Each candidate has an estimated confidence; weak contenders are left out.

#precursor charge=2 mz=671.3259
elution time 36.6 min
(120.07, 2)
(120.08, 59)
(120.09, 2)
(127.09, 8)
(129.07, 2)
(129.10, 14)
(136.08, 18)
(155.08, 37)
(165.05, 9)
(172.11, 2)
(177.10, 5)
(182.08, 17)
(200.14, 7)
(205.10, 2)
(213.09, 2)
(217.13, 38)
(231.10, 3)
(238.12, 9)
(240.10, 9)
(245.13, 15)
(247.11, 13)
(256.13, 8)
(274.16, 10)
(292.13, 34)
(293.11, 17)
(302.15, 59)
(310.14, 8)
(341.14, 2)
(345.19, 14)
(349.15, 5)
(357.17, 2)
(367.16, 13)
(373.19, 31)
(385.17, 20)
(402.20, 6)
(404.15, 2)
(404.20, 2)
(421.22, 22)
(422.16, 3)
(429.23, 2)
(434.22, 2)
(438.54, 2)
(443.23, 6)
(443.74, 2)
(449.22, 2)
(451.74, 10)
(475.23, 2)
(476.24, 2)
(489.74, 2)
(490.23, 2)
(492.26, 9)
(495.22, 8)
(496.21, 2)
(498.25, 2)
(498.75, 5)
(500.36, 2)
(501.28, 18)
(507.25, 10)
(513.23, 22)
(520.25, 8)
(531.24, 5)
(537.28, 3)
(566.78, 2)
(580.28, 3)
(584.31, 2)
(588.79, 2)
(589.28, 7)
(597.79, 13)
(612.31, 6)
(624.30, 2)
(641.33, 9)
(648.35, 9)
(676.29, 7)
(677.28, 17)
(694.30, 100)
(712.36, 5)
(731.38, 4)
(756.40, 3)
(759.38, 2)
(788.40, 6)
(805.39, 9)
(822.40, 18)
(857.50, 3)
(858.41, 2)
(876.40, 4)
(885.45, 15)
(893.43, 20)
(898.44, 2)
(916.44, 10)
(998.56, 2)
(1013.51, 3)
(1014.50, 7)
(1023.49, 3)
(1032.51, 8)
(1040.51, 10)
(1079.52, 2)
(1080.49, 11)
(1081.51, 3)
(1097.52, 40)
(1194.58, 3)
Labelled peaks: y6 at 694.30, imm(F) at 120.08, b3 at 302.15, y10 at 1097.52, a2 at 217.13, int PG at 155.08, y2-H2O at 292.13, int PGFA at 373.19, int PGTEQ at 513.23, a4 at 421.22, int PGTE at 385.17, y8 at 893.43, int PGFAK at 501.28, y7 at 822.40, imm(Y) at 136.08, y1 at 182.08, y6-NH3 at 677.28, y2-NH3 at 293.11, b2 at 245.13, b9-H2O at 885.45, y11++ at 597.79, y10-NH3 at 1080.49, y9 at 1040.51, a3 at 274.16, b6 at 648.35, a5 at 492.26, int PGT-H2O at 238.12, int PG-CO at 127.09, b5 at 520.25, y2 at 310.14, b10 at 1032.51, int PGT at 256.13, int AK at 200.14, y6-H2O at 676.29, b10-H2O at 1014.50, y11-NH3++ at 589.28, b9-H2O++ at 443.23, int GF-CO at 177.10, y11 at 1194.58, int TE at 231.10, y3-NH3 at 422.16, int TE-H2O at 213.09, b4 at 449.22, int GF at 205.10, y11-H2O++ at 588.79
Best candidate: FPGFAKPGTEQY, very high
Monoisotopic mass: 1340.6401 Da; Intensity explained: 76%; Cleavages seen: 8 of 11; Protein match: Sorting nexin-9 (SNX9, Q9Y5X1); Observed mass: 1340.637 Da; Residues whose order the peaks leave open: P7-E10

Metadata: This one is from Homo sapiens. Fragmentation was carried out by HCD.